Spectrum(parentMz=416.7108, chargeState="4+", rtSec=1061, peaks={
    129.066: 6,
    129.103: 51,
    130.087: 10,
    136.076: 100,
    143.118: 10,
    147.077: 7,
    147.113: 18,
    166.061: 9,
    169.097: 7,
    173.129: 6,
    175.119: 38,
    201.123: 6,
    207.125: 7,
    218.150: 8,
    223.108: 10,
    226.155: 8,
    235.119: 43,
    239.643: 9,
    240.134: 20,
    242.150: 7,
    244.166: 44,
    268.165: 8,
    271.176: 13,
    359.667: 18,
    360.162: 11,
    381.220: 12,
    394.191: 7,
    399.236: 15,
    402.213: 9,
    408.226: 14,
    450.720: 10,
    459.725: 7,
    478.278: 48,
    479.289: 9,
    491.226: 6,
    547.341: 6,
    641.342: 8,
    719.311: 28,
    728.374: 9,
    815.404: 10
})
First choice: QEIHGNGLSSYPHPK (confidence 99%)
Molecular formula: C73H110N22O23
Calculated monoisotopic mass: 1662.8114 Da
Explained intensity: 68%
Backbone bonds with an ion: 6 of 14
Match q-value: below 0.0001
Protein's organism: Photorhabdus laumondii
Measured neutral mass: 1662.814 Da
Stretches of unproven order: Q1-L8, P12-H13
Fragment assignments:
147.11,y1
244.17,y2
478.28,y4
239.64,y4++
641.34,y5
728.37,y6
815.40,y7
129.10,y1-H2O
130.09,y1-NH3
226.16,y2-H2O
491.23,b4-NH3
719.31,b7-NH3
359.67,b7-H2O++
360.16,b7-NH3++
459.73,b9-H2O++
173.13,int LS-CO
201.12,int LS
207.13,int PH-CO
235.12,int PH
136.08,imm(Y)
479.29,y4 iso1

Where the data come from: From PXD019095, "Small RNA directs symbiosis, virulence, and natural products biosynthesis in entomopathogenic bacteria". Organism(s): Photorhabdus laumondii. Digestion of the proteins employed trypsin. The instrument in this experiment was Q Exactive.